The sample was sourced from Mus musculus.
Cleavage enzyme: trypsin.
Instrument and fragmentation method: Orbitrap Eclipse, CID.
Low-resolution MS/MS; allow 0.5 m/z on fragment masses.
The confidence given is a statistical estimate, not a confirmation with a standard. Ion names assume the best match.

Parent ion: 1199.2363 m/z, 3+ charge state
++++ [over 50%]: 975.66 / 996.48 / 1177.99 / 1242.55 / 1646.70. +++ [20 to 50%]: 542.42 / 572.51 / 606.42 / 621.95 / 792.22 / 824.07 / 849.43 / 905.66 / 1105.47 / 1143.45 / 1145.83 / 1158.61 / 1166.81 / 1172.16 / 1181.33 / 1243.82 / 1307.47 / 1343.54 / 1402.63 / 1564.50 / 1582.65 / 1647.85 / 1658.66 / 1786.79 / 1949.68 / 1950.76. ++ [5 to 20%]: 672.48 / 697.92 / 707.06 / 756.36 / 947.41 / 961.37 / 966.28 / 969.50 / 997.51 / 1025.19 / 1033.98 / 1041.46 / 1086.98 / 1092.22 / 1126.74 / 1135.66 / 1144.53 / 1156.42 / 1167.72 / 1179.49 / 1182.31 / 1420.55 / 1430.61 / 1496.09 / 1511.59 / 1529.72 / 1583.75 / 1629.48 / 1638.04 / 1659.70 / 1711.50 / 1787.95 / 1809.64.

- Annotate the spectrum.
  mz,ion
947.41,y7
1105.47,y9 +SA
1307.47,y11 +SD
1420.55,y12 +L
1646.70,y14 +PE
824.07,y14^2+
1809.64,y15 +Y
905.66,y15^2+
969.50,y16^2+ +Q
1033.98,y17^2+ +E
1126.74,y19^2+ +SV
1177.99,y20^2+ +T
792.22,b5
849.43,b6 +G
996.48,b7 +F
1143.45,b8 +F
1242.55,b9 +V
1343.54,b10 +T
1430.61,b11 +S
1529.72,b12 +V
1658.66,b13 +E
1786.79,b14 +Q
975.66,b15^2+ +Y
1496.09,b25^2+
1564.50,b26^2+ +H
1638.04,b27^2+ +F
1711.50,b28^2+ +M[Oxidation]
1511.59,b12-H2O
1179.49,b19-H2O^2+
997.51,b7 isotope
1144.53,b8 isotope
1647.85,y14 isotope
1659.70,b13 isotope
1787.95,b14 isotope

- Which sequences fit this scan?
  [TMT6plex]-VQGYDGFFVTSVEQYPELSDSANNIHFM[Oxidation]R
Confidence: 99%

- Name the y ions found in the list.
  y7, y9, y11, y12, y14, y15, y16, y17, y19 and y20.